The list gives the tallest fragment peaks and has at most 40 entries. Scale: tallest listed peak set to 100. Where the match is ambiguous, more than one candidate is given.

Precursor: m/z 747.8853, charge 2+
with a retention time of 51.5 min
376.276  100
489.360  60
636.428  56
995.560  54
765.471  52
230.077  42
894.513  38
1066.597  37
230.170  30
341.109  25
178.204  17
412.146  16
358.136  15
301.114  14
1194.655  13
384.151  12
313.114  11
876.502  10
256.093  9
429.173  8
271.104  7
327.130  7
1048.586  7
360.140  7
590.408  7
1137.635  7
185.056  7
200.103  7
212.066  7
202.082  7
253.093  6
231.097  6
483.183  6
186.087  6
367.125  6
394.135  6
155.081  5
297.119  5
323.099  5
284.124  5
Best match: DNAGAATEEFIK[TMT6plex] (98%)
Modified residues: a TMT 6/10/11-plex tag on K12
Chemical formula: C62[13C]4H104N15[15N]O23
Intensity explained: 85%
Protein: Fructose-bisphosphate aldolase C (Aldoc, P05063)
Protein positions: 319-330
Species: Mus musculus
Neutral mass: 1493.756 Da
Residues the ladder does not order: D1-N2
Assignments: 376.276 y1 | 489.360 y2 | 636.428 y3 | 995.560 y6 | 765.471 y4 | 230.077 b2 | 894.513 y5 | 1066.597 y7 | 230.170 whole tag | 341.109 b4-NH3 | 412.146 b5-NH3 | 358.136 b4 | 301.114 b3 | 1194.655 y9 | 876.502 y5-H2O | 429.173 b5 | 1048.586 y7-H2O | 360.140 int TEE | 1137.635 y8 | 200.103 int AGA | 212.066 b2-H2O | 202.082 a2 | 231.097 int TE | 483.183 b6-NH3 | 186.087 int NA

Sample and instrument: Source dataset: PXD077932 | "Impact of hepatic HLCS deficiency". The material is from Mus musculus. Sample conditions: run type: fraction series; material: liver; genotype: Hlcs floxed; time: 24 h fasted; tmt mix: eGFP-injected control and iCre-injected Hlcs liver knockout; fraction: 3. Enzyme used for proteolysis: trypsin. Peptides were fragmented with HCD and the spectra were recorded on Orbitrap Fusion Lumos.